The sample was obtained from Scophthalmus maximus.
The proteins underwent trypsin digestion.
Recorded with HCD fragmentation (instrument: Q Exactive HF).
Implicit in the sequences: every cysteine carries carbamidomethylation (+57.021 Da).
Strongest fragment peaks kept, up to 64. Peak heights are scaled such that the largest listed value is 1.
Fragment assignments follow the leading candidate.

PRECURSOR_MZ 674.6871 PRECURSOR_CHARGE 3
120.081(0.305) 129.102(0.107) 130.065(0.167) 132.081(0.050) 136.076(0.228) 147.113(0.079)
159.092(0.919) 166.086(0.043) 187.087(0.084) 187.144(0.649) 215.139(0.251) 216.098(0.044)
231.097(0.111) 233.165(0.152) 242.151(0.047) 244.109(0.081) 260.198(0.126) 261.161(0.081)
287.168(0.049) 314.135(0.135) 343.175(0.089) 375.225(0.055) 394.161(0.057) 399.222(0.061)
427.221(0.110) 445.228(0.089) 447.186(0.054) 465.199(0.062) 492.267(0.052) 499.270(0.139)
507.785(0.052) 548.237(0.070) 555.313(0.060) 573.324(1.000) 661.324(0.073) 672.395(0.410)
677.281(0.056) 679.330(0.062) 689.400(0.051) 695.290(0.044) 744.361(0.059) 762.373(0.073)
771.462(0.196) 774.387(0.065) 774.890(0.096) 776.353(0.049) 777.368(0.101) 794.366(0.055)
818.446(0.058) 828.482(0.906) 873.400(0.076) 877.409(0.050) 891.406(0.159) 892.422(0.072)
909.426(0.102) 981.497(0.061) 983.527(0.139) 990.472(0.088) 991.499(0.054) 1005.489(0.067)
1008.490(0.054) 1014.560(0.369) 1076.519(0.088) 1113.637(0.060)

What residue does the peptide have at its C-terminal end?
The residue is lysine (K).

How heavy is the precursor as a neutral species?
Evaluating 3 × (m/z − 1.00728) gives 2021.039 Da.

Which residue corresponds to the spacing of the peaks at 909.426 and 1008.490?
A residue mass of 99.068, that of valine (V), matches the observed gap of 99.064.

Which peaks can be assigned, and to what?
573.324 y5, 159.092 immonium W, 828.482 y8, 187.144 a2, 672.395 y6, 1014.560 y9, 215.139 b2, 136.076 immonium Y, 771.462 y7, 891.406 b8-H2O, 499.270 y9-NH3^2, 314.135 internal PTD, 260.198 y2, 231.097 internal TE, 427.221 b4-H2O, 129.102 y1-H2O, 909.426 b8, 445.228 b4, 343.175 internal VWG, 990.472 b9-H2O, 244.109 internal WG, 147.113 y1, 661.324 b6-H2O, 762.373 b7-H2O, 679.330 b6, 465.199 internal TEYA, 1113.637 y10, 555.313 y5-H2O, 394.161 internal TEY, 375.225 y3, 1008.490 b9, 507.785 y9^2, 287.168 y5^2

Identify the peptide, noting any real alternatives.
TITEYATEVWGVVPTDLK (confidence 0.99)

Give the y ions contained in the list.
y1, y2, y3, y5, y6, y7, y8, y9 and y10.

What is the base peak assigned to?
m/z 573.324 is labelled y5, which refers to the last 5 residues (PTDLK), charge 1+.

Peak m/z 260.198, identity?
You are looking at y2 at m/z 260.198, which corresponds to the last 2 residues (LK), charge 1+.